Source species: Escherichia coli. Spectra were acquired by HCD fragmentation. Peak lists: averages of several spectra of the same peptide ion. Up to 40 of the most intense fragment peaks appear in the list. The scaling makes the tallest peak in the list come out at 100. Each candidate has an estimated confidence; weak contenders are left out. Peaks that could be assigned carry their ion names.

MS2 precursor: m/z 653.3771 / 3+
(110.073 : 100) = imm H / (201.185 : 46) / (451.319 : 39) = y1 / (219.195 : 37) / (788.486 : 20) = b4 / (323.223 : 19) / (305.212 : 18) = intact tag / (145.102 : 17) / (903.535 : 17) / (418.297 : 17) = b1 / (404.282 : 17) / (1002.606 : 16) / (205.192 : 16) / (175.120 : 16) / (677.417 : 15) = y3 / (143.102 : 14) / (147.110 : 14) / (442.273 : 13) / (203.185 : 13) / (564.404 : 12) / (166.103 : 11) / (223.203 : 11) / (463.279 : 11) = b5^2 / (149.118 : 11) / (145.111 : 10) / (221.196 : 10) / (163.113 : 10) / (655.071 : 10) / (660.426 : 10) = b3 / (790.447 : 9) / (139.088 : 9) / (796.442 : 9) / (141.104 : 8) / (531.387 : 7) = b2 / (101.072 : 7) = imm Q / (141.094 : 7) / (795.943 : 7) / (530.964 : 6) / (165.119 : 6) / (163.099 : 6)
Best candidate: [iTRAQ8plex]-IIEQHINEPEK[iTRAQ8plex]
Certainty: very high
Calculated mass: 1957.1094 Da
Explained intensity: 38%
Taxon: Escherichia coli
Residues whose order the peaks leave open: I6-E8, P9-E10